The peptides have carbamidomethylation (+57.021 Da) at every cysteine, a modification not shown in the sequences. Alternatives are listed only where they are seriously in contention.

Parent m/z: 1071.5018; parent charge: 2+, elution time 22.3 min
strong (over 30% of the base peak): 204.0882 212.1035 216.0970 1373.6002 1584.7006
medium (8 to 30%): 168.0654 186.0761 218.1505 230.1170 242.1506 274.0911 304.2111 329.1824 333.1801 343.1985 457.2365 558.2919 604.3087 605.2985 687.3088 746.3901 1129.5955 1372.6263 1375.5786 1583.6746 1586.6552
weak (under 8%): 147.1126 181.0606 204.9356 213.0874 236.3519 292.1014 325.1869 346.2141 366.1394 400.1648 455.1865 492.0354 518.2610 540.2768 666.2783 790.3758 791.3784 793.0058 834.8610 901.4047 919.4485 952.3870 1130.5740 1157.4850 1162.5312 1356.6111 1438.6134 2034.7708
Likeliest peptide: SQIQTPNPNQDQWSGQN[Deamidated]AK
Confidence in the match: good
PTMs: deamidation on N17 | Elemental formula: C89H136N28O34 | Matched intensity: 56% | Source protein: Semenogelin-2 (SEMG2, Q02383) | Position in protein: 506-524 | Neutral mass: 2140.989 Da
Annotation: y1 +K (147.11) | y2 +A (218.15) | y3 +N[Deamidated] (333.18) | y5 +GQ (518.26) | y6 +S (605.30) | y7 +W (791.38) | y10 +QDQ (1162.53) | y12 +PN (1373.60) | y12++ (687.31) | y14 +PN (1584.70) | b2 +SQ (216.10) | b3 +I (329.18) | b4 +Q (457.24) | b5 +T (558.29) | y8-H2O (901.40) | y15-NH3++ (834.86) | b5-H2O (540.28) | internal PN (212.10) | internal QI (242.15) | internal IQT-H2O (325.19) | internal IQT (343.20) | internal PNQD (455.19)

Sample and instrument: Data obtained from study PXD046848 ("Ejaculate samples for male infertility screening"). The analysed material came from Homo sapiens. Experimental condition: material: seminal plasma; clinical group: healthy normozoospermic fertile. Protease for the digest: trypsin. Instrument of acquisition: Q Exactive HF.